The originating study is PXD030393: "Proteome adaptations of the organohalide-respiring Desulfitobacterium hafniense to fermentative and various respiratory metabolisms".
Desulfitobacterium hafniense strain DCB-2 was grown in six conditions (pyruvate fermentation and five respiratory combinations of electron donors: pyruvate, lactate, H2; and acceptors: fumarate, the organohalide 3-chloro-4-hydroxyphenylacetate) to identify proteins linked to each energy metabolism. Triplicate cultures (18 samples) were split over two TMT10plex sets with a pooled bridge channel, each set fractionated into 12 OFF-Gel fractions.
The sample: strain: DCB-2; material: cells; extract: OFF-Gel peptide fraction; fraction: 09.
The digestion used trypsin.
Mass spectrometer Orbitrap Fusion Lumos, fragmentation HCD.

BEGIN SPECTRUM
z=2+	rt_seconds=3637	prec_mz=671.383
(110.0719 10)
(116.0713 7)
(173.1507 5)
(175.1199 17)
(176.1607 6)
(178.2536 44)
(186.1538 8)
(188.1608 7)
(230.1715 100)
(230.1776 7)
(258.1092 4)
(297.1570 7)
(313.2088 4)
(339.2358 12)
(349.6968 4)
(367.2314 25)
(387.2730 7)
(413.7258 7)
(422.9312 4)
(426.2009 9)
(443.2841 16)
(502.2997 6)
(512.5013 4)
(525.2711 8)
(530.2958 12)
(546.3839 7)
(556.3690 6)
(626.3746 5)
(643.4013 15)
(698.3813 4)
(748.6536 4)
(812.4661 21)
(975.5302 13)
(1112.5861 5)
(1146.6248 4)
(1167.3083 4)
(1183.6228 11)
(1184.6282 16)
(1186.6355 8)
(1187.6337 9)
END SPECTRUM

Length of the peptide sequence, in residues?
9 amino acid residues.

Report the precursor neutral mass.
Evaluating 2 × (m/z − 1.00728) gives 1340.751 Da.

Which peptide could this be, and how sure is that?
#1 (tmt)-HYPAQEVLR, probability 0.99

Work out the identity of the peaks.
immonium H	110.0719
y_1	175.1199
intact tag	230.1715
internal PAQ	297.1570
a_1	339.2358
b_4^2	349.6968
b_1	367.2314
y_3	387.2730
b_5^2	413.7258
internal PAQE	426.2009
a_2	502.2997
internal PAQEV	525.2711
b_2	530.2958
b_4	698.3813
y_7	812.4661
y_8	975.5302

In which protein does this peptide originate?
histidine kinase (Dhaf_0040, B8FY04), residues 307 to 315.

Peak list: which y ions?
y1, y3, y7 and y8.

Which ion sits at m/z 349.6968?
m/z: 349.6968 | Ion: b_4^2 | Description: the first 4 residues (HYPA), charge 2+